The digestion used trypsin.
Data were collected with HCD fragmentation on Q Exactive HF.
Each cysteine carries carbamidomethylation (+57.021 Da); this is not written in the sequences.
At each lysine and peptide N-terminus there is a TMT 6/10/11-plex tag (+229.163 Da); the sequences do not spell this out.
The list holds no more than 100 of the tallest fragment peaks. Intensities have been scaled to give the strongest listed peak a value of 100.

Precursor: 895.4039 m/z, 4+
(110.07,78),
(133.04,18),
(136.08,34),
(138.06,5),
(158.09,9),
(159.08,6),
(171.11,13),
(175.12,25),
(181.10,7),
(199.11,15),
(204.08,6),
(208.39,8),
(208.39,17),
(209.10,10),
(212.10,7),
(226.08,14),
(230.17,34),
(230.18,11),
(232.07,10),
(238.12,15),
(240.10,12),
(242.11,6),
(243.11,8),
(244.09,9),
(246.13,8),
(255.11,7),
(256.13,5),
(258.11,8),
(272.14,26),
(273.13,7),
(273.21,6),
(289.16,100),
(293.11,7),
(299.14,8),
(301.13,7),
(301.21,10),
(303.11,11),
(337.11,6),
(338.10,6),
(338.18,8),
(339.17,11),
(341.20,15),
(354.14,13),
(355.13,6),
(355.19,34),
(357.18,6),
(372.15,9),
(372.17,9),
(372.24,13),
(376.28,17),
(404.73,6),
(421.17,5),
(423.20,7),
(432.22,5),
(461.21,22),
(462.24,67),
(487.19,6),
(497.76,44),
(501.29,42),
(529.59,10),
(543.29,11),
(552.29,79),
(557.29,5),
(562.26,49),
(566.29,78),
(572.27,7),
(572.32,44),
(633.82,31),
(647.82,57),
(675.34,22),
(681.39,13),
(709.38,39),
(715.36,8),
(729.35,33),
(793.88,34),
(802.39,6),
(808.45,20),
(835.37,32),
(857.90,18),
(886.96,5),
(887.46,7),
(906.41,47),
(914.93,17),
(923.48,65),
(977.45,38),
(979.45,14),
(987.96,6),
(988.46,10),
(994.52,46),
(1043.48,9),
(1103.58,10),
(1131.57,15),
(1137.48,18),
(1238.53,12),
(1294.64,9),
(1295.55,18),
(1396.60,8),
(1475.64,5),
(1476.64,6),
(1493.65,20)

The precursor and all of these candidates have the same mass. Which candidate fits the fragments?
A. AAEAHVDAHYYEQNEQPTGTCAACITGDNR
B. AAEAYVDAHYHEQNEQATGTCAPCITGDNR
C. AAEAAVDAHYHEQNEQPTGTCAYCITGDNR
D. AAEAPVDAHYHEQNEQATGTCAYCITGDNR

The peptide is AAEAHVDAHYYEQNEQPTGTCAACITGDNR (A).

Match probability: 99%
Fragment matches: 289.16: y2; 110.07: imm(H); 566.29: b9(2+); 462.24: b7(2+); 923.48: b7; 647.82: b10(2+); 562.26: y5; 906.41: y8; 994.52: b8; 497.76: b8(2+); 572.32: b4; 501.29: b3; 709.38: b5; 977.45: y9; 355.19: b5(2+); 793.88: b12(2+); 230.17: whole tag; 136.08: imm(Y); 729.35: b11(2+); 835.37: y7; 272.14: y2-NH3; 175.12: y1; 675.34: y6; 461.21: y4; 808.45: b6; 1493.65: y14; 1295.55: y12; 857.90: b13(2+); 1137.48: y10; 133.04: imm(C(cam)); 914.93: b14(2+); 238.12: internal-PTG-H2O; 199.11: internal-PT; 1131.57: b9; 979.45: b15(2+); 226.08: internal-NE-H2O; 681.39: a5; 171.11: internal-PT-CO; 372.24: b2; 354.14: internal-EQN-H2O; 1238.53: y11; 240.10: internal-EQ-H2O; 303.11: internal-CAA; 209.10: internal-AH; 301.21: b1; 1103.58: a9; 232.07: internal-CA; 529.59: b12(3+); 372.15: internal-EQN; 1043.48: b16(2+); 244.09: internal-NE; 372.17: internal-AHY; 158.09: y1-NH3; 1294.64: b10; 258.11: internal-EQ; 243.11: internal-QN; 1396.60: y13; 572.27: b13(3+); 301.13: internal-HY; 273.13: internal-HY-CO; 181.10: internal-PT-H2O; 423.20: internal-AHVD; 293.11: internal-YE; 404.73: b6(2+); 159.08: internal-TG; 487.19: internal-DAHY; 204.08: internal-CA-CO; 1476.64: y14-H2O iso1; 273.21: a1; 357.18: internal-PTGT; 432.22: b10(3+); 557.29: b9-H2O(2+); 256.13: internal-PTG; 1475.64: y14-H2O; 421.17: internal-YEQ